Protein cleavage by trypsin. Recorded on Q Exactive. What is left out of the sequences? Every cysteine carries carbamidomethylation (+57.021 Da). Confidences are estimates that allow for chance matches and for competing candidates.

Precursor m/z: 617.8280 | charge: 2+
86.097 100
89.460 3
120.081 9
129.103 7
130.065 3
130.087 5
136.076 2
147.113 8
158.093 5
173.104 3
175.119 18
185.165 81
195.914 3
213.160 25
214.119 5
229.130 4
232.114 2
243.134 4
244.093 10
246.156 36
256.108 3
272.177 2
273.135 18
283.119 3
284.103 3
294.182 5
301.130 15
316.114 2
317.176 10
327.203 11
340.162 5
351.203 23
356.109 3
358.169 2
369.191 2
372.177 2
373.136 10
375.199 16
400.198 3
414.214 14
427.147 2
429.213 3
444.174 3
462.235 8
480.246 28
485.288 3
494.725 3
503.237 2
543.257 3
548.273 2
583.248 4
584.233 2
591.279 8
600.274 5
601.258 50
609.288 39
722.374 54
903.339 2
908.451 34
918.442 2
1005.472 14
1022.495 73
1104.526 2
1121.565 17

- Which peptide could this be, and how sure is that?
  #1 IVNWLEEGFK (almost certain)

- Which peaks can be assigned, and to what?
  y1 (147.11) | y2 (294.18) | y3 (351.20) | y4 (480.25) | y5 (609.29) | y6 (722.37) | y7 (908.45) | y8 (1022.50) | y9 (1121.57) | b2 (213.16) | b3 (327.20) | y1-H2O (129.10) | y1-NH3 (130.09) | y4-H2O (462.24) | y5-H2O (591.28) | y8-NH3 (1005.47) | y8-NH3(2+) (503.24) | a2 (185.17) | internal VN (214.12) | internal LE (243.13) | internal NW-CO (273.14) | internal NW (301.13) | internal EEG (316.11) | internal LEE (372.18) | internal VNW (400.20) | internal NWL (414.21) | internal WLE (429.21) | internal NWLE (543.26) | L/I immonium (86.10) | F immonium (120.08)

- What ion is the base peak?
  The ion at m/z 86.097 is L/I immonium, corresponding to the immonium ion of leucine or isoleucine.

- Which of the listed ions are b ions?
  b2 and b3.